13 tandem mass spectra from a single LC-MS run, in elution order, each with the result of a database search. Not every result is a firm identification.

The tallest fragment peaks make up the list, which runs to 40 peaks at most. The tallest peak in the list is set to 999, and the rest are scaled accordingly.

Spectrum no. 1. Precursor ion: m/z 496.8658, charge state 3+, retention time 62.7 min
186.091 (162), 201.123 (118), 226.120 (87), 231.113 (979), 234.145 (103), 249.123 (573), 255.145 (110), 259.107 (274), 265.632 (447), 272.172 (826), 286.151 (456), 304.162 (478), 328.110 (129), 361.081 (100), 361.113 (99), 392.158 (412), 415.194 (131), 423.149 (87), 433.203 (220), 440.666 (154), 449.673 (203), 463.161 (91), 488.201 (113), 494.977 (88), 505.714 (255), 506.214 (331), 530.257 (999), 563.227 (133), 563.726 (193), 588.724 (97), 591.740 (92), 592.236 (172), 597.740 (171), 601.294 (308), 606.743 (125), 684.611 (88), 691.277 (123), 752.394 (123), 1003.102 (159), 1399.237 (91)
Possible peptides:
1. EFSDIDKAPEER with an iron(III) ion in place of three protons (+52.911 Da); the site is not settled (very likely)
Source protein: Elongation factor Tu (tuf, Q8KAH0); Location: 46-57; Species: Chlorobaculum tepidum; Precursor neutral mass: 1487.576 Da
Ions assigned:
249.12: a(2)+
259.11: b(2)-H2O+
265.63: y(4)++
286.15: y(2)-H2O+
304.16: y(2)+
415.19: y(3)-H2O+
433.20: y(3)+
505.71: y(8)++
530.26: y(4)+
563.23: y(9)++
597.74: y(10)-H2O++
601.29: y(5)+
606.74: y(10)++

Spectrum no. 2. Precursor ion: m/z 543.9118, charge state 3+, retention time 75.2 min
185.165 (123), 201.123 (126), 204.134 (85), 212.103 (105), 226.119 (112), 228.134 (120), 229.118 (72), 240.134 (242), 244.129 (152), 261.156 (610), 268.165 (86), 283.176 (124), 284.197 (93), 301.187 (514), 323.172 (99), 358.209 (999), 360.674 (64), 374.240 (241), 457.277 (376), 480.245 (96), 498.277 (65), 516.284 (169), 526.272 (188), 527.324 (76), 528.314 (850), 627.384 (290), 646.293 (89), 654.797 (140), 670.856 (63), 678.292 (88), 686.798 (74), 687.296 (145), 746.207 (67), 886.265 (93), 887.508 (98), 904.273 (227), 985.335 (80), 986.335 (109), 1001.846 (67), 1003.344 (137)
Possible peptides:
1. EKPM[Oxidation]YGEVVAVGPGK with an iron(III) ion in place of three protons (+52.911 Da) (unlocalised) (very likely)
Source protein: Co-chaperonin GroES (groES, Q8KF03); Location: 33-47; Species: Chlorobaculum tepidum; Precursor neutral mass: 1628.714 Da
Ions assigned:
204.13: y(2)+
212.10: int(GPG)
228.13: int(AVG)
240.13: b(2)-H2O+
283.18: y(3)-H2O+
301.19: y(3)+
358.21: y(4)+
457.28: y(5)+
528.31: y(6)+
627.38: y(7)+
654.80: y(13)-CH4SO++
686.80: y(13)++
746.21: int(PM[Oxidation]YGE[Cation:Fe]V)
886.27: b(7)-H2O+
904.27: b(7)+
985.34: b(8)-H2O+
1003.34: b(8)+

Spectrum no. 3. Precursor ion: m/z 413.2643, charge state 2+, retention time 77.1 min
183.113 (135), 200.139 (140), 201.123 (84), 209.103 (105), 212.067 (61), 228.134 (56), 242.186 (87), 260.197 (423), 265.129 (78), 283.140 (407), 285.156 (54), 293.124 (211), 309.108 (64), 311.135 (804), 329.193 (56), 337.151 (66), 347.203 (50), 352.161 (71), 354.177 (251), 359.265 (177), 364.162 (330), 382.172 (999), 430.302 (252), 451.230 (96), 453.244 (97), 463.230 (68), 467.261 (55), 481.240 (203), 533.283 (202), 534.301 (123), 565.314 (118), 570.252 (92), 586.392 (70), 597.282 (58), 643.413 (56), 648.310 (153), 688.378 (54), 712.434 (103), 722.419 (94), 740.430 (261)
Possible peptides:
1. LS[Dehydrated]GGVAVLK (very likely)
Precursor error: +2.5 ppm; Share of listed intensity explained: 20%; Source protein: Chaperonin GroEL (groEL, Q8KF02); Location: 372-380; Species: Chlorobaculum tepidum; Precursor neutral mass: 824.514 Da; Residues the ladder does not order: G4-V5, L8-K9
Ions assigned:
183.11: b(2)+
242.19: y(2)-H2O+
260.20: y(2)+
359.27: y(3)+
430.30: y(4)+
467.26: b(6)+
586.39: y(6)+
643.41: y(7)+
712.43: y(8)+

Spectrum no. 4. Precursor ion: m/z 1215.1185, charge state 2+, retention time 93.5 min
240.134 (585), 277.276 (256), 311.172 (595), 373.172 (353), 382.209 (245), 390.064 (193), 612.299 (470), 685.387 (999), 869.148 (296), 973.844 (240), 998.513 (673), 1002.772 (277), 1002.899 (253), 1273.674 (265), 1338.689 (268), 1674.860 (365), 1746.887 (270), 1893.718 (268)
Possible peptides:
1. TEAAAPAAAPAPAPAATPTDPALAEGK selected as M+1 (toss-up)
Precursor neutral mass: 2428.222 Da (M+1 peak)
Ions assigned:
240.13: int(AAP)
311.17: int(AAAP)
373.17: b(4)+
612.30: b(7)+
685.39: y(7)+
998.51: y(10)+
1338.69: y(14)+
1674.86: y(18)+

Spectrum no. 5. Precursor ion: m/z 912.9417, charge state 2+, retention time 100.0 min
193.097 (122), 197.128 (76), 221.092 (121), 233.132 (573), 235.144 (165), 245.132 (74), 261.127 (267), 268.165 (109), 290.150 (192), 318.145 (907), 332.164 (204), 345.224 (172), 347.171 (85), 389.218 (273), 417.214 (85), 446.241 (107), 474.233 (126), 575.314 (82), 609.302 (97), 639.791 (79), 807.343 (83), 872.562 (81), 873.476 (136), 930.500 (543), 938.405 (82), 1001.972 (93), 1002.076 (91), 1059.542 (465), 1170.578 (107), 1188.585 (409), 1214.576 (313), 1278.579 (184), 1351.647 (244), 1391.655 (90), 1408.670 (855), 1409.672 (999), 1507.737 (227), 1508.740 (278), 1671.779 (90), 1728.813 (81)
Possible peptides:
1. PGYVGYEEGGQLTEAVR (near certain)
Precursor error: -0.1 ppm; Share of listed intensity explained: 70%; Source protein: Probable chaperone protein ClpB 1 (clpB1, Q8KG79); Location: 224-240; Species: Chlorobaculum tepidum; Precursor neutral mass: 1823.869 Da; Residues the ladder does not order: P1-Y3, G10-L12, T13-E14, A15-R17
Ions assigned:
193.10: int(GY-CO)
221.09: int(GY)
290.15: a(3)+
318.15: b(3)+
345.22: y(3)+
389.22: a(4)+
417.21: b(4)+
446.24: a(5)+
474.23: b(5)+
575.31: y(5)+
873.48: y(8)+
930.50: y(9)+
1059.54: y(10)+
1170.58: y(11)-H2O+
1188.59: y(11)+
1351.65: y(12)+
1391.66: y(13)-NH3+
1408.67: y(13)+
1409.67: y(13)+ iso1
1507.74: y(14)+
1508.74: y(14)+ iso1

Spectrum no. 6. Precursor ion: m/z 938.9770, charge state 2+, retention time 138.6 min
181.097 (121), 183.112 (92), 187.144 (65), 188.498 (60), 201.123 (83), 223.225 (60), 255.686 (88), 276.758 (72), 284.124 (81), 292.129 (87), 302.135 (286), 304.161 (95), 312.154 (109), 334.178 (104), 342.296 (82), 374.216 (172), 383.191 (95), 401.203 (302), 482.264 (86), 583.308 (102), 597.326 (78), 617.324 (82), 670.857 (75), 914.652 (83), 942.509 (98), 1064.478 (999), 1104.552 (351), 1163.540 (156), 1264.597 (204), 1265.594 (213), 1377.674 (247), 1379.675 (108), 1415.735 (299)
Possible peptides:
1. VTEAVITVPAYFN[Ammonia-loss]DAQR (long shot)
Precursor neutral mass: 1875.939 Da
Ions assigned:
183.11: b(2)-H2O+
201.12: b(2)+
284.12: int(TEA-H2O)
302.14: int(TEA)
312.15: b(3)-H2O+
374.22: y(3)+
383.19: b(4)-H2O+
401.20: b(4)+
482.26: b(5)-H2O+
1064.48: y(9)+
1163.54: y(10)+
1264.60: y(11)+
1265.59: y(11)+ iso1
1377.67: y(12)+

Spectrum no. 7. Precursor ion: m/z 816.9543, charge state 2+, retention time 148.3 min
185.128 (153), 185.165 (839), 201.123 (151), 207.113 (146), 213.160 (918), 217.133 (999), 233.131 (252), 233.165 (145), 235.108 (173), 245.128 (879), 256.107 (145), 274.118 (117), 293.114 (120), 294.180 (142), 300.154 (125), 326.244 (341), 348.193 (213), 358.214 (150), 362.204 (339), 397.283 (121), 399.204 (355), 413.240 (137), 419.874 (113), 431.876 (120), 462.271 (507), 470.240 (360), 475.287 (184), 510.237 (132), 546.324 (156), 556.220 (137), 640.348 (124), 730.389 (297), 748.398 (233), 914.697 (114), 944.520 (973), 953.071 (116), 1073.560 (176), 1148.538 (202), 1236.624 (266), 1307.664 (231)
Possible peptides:
1. LVIAYEPVW[Oxidation]AIGTGK (likely)
Precursor neutral mass: 1631.894 Da
Ions assigned:
185.13: int(IA)
185.17: a(2)+
207.11: int(AY-CO)
213.16: b(2)+
235.11: int(AY)
274.12: int(W[Oxidation]A)
293.11: int(YE)
326.24: b(3)+
348.19: int(IAY)
362.20: y(4)+
397.28: b(4)+
399.20: int(PVW[Oxidation])
470.24: int(PVW[Oxidation]A)
475.29: y(5)+
546.32: y(6)+
640.35: int(PVW[Oxidation]AIG)
730.39: y(7)-H2O+
748.40: y(7)+
944.52: y(9)+
1073.56: y(10)+
1236.62: y(11)+
1307.66: y(12)+

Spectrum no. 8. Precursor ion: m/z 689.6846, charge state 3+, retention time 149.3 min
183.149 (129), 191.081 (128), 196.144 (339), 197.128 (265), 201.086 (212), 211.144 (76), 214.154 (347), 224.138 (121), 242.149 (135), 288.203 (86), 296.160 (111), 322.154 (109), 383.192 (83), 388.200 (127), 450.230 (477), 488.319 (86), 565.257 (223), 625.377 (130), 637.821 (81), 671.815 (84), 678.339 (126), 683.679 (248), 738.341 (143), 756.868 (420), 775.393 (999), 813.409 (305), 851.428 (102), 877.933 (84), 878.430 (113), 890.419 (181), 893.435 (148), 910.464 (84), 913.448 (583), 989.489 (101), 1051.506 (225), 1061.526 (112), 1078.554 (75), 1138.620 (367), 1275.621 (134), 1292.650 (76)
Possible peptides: none found
Precursor neutral mass: 2066.032 Da

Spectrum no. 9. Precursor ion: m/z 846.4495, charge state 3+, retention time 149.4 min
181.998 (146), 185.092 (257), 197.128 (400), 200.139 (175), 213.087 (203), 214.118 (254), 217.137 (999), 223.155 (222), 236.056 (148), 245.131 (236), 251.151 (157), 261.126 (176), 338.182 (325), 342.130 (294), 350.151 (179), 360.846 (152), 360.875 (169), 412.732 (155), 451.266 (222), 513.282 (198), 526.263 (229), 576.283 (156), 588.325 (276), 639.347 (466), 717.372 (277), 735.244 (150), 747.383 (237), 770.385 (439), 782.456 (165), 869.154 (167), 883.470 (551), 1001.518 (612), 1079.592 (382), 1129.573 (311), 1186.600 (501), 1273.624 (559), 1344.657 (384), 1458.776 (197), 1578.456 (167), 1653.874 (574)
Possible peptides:
1. MISTTVHIPVIASGGAGNLEHLYR selected as M+1 (near certain)
Share of listed intensity explained: 63%; Source protein: Imidazole glycerol phosphate synthase subunit HisF (hisF, Q8KCB0); Location: 189-212; Species: Chlorobaculum tepidum; Precursor neutral mass: 2536.327 Da (M+1 peak); Residues the ladder does not order: M1-I2, S3-H7, P9-V10, G15-A16, G17-L19, Y23-R24
Ions assigned:
197.13: int(PV)
217.14: a(2)+
223.16: int(HI-CO)
245.13: b(2)+
251.15: int(HI)
338.18: y(2)+
451.27: y(3)+
588.33: y(4)+
717.37: y(5)+
770.39: b(7)+
883.47: b(8)+
1001.52: y(8)+
1079.59: b(10)+
1129.57: y(10)+
1186.60: y(11)+
1273.62: y(12)+
1344.66: y(13)+
1653.87: y(16)+

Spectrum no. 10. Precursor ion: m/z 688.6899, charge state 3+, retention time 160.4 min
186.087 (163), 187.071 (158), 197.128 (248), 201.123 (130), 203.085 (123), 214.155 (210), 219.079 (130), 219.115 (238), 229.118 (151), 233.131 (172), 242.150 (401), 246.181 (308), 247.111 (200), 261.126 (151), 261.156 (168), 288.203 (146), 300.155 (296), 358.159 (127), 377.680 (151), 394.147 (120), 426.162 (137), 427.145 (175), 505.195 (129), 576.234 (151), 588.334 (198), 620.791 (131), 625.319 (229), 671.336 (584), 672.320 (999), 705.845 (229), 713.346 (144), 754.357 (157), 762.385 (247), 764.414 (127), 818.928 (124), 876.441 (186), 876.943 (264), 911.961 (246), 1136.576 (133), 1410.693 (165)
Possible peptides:
1. AGLADILGLAGSTNVQGEEVK with a sodium ion in place of a proton (+21.982 Da); the site is not settled (toss-up)
Precursor neutral mass: 2063.048 Da
Ions assigned:
214.16: a(3)+
242.15: b(3)+
246.18: y(2)+
300.16: int(LAD)
620.79: y(12)++
705.85: y(14)++
762.39: y(15)++
818.93: y(16)++
876.44: y(17)++
876.94: y(17)++ iso1
911.96: y(18)++
1410.69: y(14)+

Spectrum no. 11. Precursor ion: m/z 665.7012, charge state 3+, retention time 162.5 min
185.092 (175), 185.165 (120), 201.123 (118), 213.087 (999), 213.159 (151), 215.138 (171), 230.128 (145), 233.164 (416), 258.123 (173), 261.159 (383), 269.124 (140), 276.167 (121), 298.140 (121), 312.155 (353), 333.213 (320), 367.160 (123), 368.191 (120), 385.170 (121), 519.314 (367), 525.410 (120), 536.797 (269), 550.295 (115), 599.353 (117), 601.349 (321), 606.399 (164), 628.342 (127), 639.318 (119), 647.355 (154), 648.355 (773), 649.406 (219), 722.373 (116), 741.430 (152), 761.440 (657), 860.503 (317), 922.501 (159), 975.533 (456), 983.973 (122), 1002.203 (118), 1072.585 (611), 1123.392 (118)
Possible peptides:
1. FLVQGTLYPDVIESVSVK selected as M+1 (very likely)
Share of listed intensity explained: 70%; Source protein: GMP synthase [glutamine-hydrolyzing] (guaA, Q8KFZ5); Location: 323-340; Species: Chlorobaculum tepidum; Precursor neutral mass: 1994.082 Da (M+1 peak); Residues the ladder does not order: F1-L2, V3-Y8, S14-V15, S16-K18
Ions assigned:
185.09: int(PD-CO)
185.17: int(LV-CO)
213.09: int(PD)
213.16: int(LV)
215.14: int(TL)
233.16: a(2)+
261.16: b(2)+
312.16: int(PDV)
333.21: y(3)+
519.31: y(5)+
536.80: y(10)++
628.34: b(6)-H2O+
648.36: y(6)+
741.43: b(7)-H2O+
761.44: y(7)+
860.50: y(8)+
922.50: b(8)+
975.53: y(9)+
1072.59: y(10)+

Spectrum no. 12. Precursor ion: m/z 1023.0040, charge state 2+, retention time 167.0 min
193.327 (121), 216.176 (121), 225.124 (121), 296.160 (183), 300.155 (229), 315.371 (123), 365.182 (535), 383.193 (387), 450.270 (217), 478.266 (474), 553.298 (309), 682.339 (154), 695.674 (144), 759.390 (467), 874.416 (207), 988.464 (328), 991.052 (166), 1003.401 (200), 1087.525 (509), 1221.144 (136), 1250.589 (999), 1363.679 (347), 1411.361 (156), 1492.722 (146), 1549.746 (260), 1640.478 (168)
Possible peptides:
1. [Glu->pyro-Glu]-ELASLGEIYVNDAFGTAHR (likely)
Precursor neutral mass: 2043.993 Da
Ions assigned:
225.12: b(2)+
296.16: b(3)+
300.16: int(LGE)
365.18: b(4)-H2O+
383.19: b(4)+
478.27: b(5)-H2O+
553.30: b(6)+
682.34: b(7)+
759.39: y(7)+
874.42: y(8)+
988.46: y(9)+
1087.53: y(10)+
1250.59: y(11)+
1363.68: y(12)+
1492.72: y(13)+
1549.75: y(14)+

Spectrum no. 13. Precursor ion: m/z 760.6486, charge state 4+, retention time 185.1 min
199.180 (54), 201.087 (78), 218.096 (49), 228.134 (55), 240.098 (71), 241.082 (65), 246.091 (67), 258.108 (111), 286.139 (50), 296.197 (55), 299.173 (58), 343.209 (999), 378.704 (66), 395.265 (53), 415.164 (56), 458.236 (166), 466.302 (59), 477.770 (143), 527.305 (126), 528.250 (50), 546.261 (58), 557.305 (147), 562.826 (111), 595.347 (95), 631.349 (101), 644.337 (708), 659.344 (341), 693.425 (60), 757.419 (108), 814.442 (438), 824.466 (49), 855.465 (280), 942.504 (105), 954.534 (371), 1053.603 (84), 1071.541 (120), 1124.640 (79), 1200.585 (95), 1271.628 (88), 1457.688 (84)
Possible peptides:
1. LLEM[Oxidation]GVPVVVALNMVDAAEEQGISVDPAR selected as M+1 (very likely)
Share of listed intensity explained: 87%; Source protein: Ferrous iron transport protein B (feoB-1, Q8KBP3); Location: 121-149; Species: Chlorobaculum tepidum; Precursor neutral mass: 3038.565 Da (M+1 peak); Residues the ladder does not order: L1-V6, P7-V8, L12-V15, D16-A17, P27-R29
Ions assigned:
199.18: a(2)+
201.09: int(AE)
218.10: int(NM-CO)
228.13: int(LN)
240.10: int(EQ-H2O)
246.09: int(NM)
258.11: int(EQ)
286.14: int(VDA)
296.20: int(VPV)
299.17: int(ALN)
343.21: y(3)+
395.27: int(VPVV)
458.24: y(4)+
466.30: int(PVVVA)
557.31: y(5)+
595.35: b(6)-CH4SO+
631.35: a(6)+
644.34: y(6)+
659.34: b(6)+
757.42: y(7)+
814.44: y(8)+
855.47: b(8)+
942.50: y(9)+
954.53: b(9)+
1053.60: b(10)+
1071.54: y(10)+
1124.64: b(11)+
1200.59: y(11)+
1271.63: y(12)+
1457.69: y(14)+

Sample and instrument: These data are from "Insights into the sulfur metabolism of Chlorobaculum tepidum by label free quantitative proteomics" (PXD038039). Organism(s): Chlorobaculum tepidum TLS. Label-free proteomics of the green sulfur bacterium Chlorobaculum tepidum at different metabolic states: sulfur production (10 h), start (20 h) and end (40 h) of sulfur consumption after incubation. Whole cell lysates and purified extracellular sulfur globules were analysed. The sample: material: whole cell lysate; time: 40 hours post incubation. The sample was digested using trypsin. Acquired with HCD fragmentation.